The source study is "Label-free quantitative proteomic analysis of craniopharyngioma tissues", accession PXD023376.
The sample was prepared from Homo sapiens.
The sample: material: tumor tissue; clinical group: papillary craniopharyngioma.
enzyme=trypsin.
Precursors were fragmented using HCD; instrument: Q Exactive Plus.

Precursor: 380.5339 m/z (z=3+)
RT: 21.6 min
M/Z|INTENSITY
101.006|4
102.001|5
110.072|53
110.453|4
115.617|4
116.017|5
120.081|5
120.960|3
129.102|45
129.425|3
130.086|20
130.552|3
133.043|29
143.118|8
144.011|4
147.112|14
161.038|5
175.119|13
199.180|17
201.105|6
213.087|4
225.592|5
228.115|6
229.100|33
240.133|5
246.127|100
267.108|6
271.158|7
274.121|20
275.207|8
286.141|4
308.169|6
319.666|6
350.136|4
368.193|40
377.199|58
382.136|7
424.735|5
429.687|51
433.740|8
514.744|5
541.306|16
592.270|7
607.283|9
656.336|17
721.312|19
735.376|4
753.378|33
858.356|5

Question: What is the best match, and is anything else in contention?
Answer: C[Carbamidomethyl]IIPN[Deamidated]HEKK
ID confidence: 0.99

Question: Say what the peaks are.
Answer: 147.112 -> y1; 275.207 -> y2; 541.306 -> y4; 271.158 -> y4++; 656.336 -> y5; 753.378 -> y6; 377.199 -> y6++; 433.740 -> y7++; 274.121 -> b2; 129.102 -> y1-H2O; 130.086 -> y1-NH3; 319.666 -> y5-H2O++; 735.376 -> y6-H2O; 368.193 -> y6-H2O++; 424.735 -> y7-H2O++; 133.043 -> a1; 246.127 -> a2; 213.087 -> internal PN[Deamidated]; 267.108 -> internal HE; 382.136 -> internal N[Deamidated]HE; 607.283 -> internal PN[Deamidated]HEK; 110.072 -> immonium H

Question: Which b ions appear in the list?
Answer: b2.

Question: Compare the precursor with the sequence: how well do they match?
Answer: The error is -0.5 ppm, given a calculated m/z of 380.5341.

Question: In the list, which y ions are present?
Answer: y1, y2, y4, y5, y6 and y7.

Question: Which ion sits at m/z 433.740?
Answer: m/z 433.740 is y7++: the last 7 residues (IPNHEKK), charge 2+.